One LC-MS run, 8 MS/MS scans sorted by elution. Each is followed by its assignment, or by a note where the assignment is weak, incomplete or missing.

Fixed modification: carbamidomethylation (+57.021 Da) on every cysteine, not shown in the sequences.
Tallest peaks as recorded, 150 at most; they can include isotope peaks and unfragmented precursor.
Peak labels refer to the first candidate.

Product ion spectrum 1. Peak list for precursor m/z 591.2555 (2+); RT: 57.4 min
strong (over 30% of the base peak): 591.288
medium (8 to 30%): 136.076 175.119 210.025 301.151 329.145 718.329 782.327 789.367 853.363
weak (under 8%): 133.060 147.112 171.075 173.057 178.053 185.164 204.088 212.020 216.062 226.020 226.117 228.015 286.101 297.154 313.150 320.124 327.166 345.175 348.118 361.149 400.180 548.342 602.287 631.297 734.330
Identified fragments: [(175.119, "y1"), (216.062, "b2"), (301.151, "a3"), (329.145, "b3"), (400.180, "b4"), (631.297, "y5-CH4SO"), (718.329, "y6-CH4SO"), (782.327, "y6"), (789.367, "y7-CH4SO"), (853.363, "y7")]
Peptide candidates:
1) [Carbamyl]-GDIASQNM[Oxidation]MR | 25%
2) [Carbamyl]-GDIASQNMM[Oxidation]R | 15%
The site of the modification is ambiguous.

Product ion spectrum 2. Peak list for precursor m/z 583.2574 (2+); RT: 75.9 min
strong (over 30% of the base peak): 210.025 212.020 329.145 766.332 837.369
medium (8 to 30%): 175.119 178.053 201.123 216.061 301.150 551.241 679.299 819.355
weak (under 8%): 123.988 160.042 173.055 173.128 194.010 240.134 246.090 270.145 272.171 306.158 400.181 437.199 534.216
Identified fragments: [(175.119, "y1"), (216.061, "b2"), (246.090, "internal NM"), (301.150, "a3"), (306.158, "y2"), (329.145, "b3"), (400.181, "b4"), (437.199, "y3"), (534.216, "y4-NH3"), (551.241, "y4"), (679.299, "y5"), (766.332, "y6"), (819.355, "y7-H2O"), (837.369, "y7")]
Peptide candidates:
1) [Carbamyl]-GDIASQNMMR | 90%
PTMs: carbamylation on the N-terminus
Mass error: -1.1 ppm
Cleavages seen: 8 of 9
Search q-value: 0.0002

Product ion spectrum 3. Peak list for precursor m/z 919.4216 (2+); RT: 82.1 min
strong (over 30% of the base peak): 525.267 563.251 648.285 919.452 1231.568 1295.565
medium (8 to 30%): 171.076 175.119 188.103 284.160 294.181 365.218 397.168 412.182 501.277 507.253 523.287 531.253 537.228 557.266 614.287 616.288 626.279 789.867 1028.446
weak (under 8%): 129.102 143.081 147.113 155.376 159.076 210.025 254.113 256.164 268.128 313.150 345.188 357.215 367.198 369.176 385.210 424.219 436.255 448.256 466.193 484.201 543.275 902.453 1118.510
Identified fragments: [(143.081, "internal P[Oxidation]G-CO"), (159.076, "b2"), (171.076, "internal P[Oxidation]G"), (175.119, "y1"), (268.128, "internal P[Oxidation]GP"), (284.160, "internal P[Oxidation]GL"), (385.210, "internal TP[Oxidation]GL"), (412.182, "b5-H2O"), (525.267, "b6-H2O"), (531.253, "y11-CH4SO^2"), (543.275, "b6"), (557.266, "y5"), (563.251, "y11^2"), (614.287, "y6"), (616.288, "y13-CH4SO^2"), (648.285, "y13^2"), (789.867, "y16^2"), (1028.446, "y10"), (1231.568, "y13-CH4SO"), (1295.565, "y13")]
Peptide candidates:
1) TGTP[Oxidation]GLP[Oxidation]GPP[Oxidation]GPM[Oxidation]GPP[Oxidation]GDR | 20%
2) TGTP[Oxidation]GLP[Oxidation]GPP[Oxidation]GP[Oxidation]MGPP[Oxidation]GDR | 15%
The site of the modification is ambiguous.

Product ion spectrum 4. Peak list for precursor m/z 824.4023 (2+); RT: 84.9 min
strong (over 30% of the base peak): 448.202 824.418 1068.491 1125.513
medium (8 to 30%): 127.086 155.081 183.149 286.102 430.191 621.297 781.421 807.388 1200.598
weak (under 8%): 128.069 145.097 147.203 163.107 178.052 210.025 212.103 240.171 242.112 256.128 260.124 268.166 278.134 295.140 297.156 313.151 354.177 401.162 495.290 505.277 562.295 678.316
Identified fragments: no assignments
Peptide candidates: unidentified

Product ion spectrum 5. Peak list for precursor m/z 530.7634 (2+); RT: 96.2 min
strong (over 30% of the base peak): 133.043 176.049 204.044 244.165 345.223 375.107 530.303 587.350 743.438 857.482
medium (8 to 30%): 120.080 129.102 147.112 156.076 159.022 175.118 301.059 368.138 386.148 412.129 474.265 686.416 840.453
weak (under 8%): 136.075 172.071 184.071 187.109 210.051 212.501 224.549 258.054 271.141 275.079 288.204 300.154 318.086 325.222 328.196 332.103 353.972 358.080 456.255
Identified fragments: [(133.043, "immonium C(cam)"), (172.071, "internal NG"), (175.118, "y1"), (176.049, "a1"), (204.044, "b1"), (271.141, "internal NGV"), (288.204, "y2"), (300.154, "internal LEG"), (301.059, "b2-NH3"), (318.086, "b2"), (328.196, "y3-NH3"), (345.223, "y3"), (358.080, "b3-NH3"), (375.107, "b3"), (456.255, "y4-H2O"), (474.265, "y4"), (587.350, "y5"), (686.416, "y6"), (743.438, "y7"), (840.453, "y8-NH3"), (857.482, "y8")]
Peptide candidates:
1) [Carbamyl]-CNGVLEGIR | 90%
PTMs: carbamylation on the N-terminus
Mass error: -0.8 ppm
Cleavages seen: 8 of 8
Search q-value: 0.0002

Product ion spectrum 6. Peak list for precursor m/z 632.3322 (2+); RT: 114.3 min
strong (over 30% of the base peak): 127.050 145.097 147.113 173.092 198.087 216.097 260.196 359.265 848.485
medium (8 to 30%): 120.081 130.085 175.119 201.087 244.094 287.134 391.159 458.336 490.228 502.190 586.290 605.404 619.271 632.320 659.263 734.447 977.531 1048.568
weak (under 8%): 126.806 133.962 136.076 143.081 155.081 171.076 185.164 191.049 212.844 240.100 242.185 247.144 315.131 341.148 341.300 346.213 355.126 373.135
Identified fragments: [(120.081, "immonium F"), (130.085, "y1-NH3"), (143.081, "internal AA"), (147.113, "y1"), (173.092, "internal AE-CO"), (198.087, "b2-H2O"), (201.087, "internal AE"), (216.097, "b2"), (242.185, "y2-H2O"), (244.094, "internal EN"), (247.144, "internal FV"), (260.196, "y2"), (287.134, "b3"), (315.131, "internal AEN"), (346.213, "internal FVV"), (355.126, "internal ENE-H2O"), (359.265, "y3"), (373.135, "internal ENE"), (391.159, "internal NEF"), (458.336, "y4"), (490.228, "internal NEFV"), (605.404, "y5"), (659.263, "b6"), (734.447, "y6"), (848.485, "y7"), (977.531, "y8"), (1048.568, "y9")]
Peptide candidates:
1) [Carbamyl]-TAAENEFVVLK | 90%
PTMs: carbamylation on the N-terminus
Mass error: -0.6 ppm
Cleavages seen: 9 of 10
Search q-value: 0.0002

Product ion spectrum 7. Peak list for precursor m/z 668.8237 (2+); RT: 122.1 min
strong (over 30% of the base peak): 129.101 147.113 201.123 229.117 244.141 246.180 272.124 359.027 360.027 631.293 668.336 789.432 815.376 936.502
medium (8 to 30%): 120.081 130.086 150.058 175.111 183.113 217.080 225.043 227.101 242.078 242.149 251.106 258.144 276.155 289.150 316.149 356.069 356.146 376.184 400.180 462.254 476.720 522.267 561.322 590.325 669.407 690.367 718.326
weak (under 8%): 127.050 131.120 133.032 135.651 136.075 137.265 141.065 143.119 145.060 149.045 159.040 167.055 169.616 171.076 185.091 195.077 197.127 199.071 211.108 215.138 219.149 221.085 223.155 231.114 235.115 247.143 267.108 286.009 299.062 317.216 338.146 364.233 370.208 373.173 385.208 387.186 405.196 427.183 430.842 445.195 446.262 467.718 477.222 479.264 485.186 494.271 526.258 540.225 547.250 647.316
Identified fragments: [(129.101, "y1-H2O"), (130.086, "y1-NH3"), (147.113, "y1"), (159.040, "b1"), (258.144, "y2-H2O"), (272.124, "b2"), (276.155, "y2"), (316.149, "y5^2"), (356.146, "internal PEE"), (364.233, "internal LLH"), (385.208, "b3"), (387.186, "y3-H2O"), (405.196, "y3"), (467.718, "y8-H2O^2"), (476.720, "y8^2"), (477.222, "y8^2 13C"), (485.186, "internal PEEE"), (494.271, "a4"), (522.267, "b4"), (631.293, "y5"), (718.326, "y6"), (815.376, "y7")]
Peptide candidates:
1) [Carbamyl]-DLLHPSPEEEK | 85%
PTMs: carbamylation on the N-terminus
Mass error: +1.6 ppm
Cleavages seen: 9 of 10
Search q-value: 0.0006

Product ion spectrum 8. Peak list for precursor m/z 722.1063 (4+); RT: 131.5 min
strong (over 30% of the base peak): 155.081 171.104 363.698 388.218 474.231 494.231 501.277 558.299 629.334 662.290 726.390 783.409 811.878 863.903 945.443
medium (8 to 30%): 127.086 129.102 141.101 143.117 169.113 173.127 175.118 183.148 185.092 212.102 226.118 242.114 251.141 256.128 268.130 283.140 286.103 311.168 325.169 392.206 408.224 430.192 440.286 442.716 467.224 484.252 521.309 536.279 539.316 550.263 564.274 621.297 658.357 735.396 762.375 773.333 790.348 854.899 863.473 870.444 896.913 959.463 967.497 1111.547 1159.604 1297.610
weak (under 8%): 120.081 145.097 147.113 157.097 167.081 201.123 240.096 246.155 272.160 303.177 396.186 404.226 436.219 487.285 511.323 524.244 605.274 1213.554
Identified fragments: [(143.117, "a2"), (175.118, "y1"), (226.118, "internal GPA"), (242.114, "internal GP[Oxidation]A"), (246.155, "y2"), (251.141, "y5^2"), (256.128, "internal TGP"), (268.130, "internal GPP[Oxidation]"), (272.160, "b3"), (283.140, "internal GPAG"), (286.103, "internal P[Oxidation]GD"), (303.177, "y3"), (311.168, "b4-H2O"), (363.698, "y8^2"), (392.206, "y9^2"), (404.226, "y4"), (408.224, "b5-H2O"), (430.192, "internal DKGE"), (467.224, "internal PSGPAG"), (484.252, "y11^2"), (501.277, "y5"), (511.323, "a6"), (521.309, "b6-H2O"), (539.316, "b6"), (558.299, "y6"), (629.334, "y7"), (726.390, "y8"), (783.409, "y9"), (863.473, "b10"), (870.444, "y10"), (967.497, "y11"), (1111.547, "y13"), (1297.610, "y15")]
Peptide candidates:
1) GLTGPIGPP[Oxidation]GP[Oxidation]AGAP[Oxidation]GDKGESGPSGPAGPTGAR | 15%
2) GLTGPIGP[Oxidation]P[Oxidation]GPAGAP[Oxidation]GDKGESGPSGPAGPTGAR | 10%
3) GLTGPIGPP[Oxidation]GPAGAP[Oxidation]GDKGESGP[Oxidation]SGPAGPTGAR | 5%
The site of the modification is ambiguous.

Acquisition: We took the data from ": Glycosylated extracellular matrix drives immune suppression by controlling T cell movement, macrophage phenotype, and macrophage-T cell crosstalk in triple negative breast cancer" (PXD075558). Source species: Homo sapiens. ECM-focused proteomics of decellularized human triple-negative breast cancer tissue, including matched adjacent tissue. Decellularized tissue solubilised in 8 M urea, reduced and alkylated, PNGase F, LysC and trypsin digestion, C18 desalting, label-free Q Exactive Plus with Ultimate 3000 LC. The proteins underwent trypsin digestion.